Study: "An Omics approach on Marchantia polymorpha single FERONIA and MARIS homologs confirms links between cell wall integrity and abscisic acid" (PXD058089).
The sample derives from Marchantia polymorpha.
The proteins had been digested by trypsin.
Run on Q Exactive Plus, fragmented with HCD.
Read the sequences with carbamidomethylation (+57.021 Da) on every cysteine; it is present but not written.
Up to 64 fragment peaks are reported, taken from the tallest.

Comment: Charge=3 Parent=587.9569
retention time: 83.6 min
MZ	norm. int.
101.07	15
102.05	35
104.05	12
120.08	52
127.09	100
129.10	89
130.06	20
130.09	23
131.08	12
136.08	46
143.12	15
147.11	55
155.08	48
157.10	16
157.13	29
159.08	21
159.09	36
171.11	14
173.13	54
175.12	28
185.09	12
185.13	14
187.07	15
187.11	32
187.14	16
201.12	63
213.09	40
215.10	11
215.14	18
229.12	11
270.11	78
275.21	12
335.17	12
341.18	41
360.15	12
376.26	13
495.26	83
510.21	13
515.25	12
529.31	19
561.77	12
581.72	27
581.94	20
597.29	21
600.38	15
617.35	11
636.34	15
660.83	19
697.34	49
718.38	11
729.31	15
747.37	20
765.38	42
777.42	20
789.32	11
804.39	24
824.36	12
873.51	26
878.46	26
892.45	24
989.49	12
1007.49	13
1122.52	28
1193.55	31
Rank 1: GPDVSLADELEEMTKK (very high)
Molecular formula: C74H124N18O29S
Theoretical neutral mass: 1760.8502 Da
Precursor mass error: -0.8 ppm
Matched intensity: 46%
Bond coverage: 12 of 15
Protein: HMG box domain-containing protein (AXG93_312s1070, A0A176W6I5)
Location: 37-52
Residues whose order the peaks leave open: G1-P2, S5-L6, E12-M13
Explained peaks: 102.05 = immonium E, 104.05 = immonium M, 127.09 = a2, 129.10 = y1-H2O, 130.09 = y1-NH3, 147.11 = y1, 155.08 = b2, 270.11 = b3, 275.21 = y2, 376.26 = y3, 495.26 = y8-H2O++, 561.77 = y9++, 597.29 = y10++, 636.34 = y5, 697.34 = y12++, 747.37 = y6-H2O, 765.38 = y6, 804.39 = y14++, 878.46 = y7, 989.49 = y8-H2O, 1007.49 = y8, 1122.52 = y9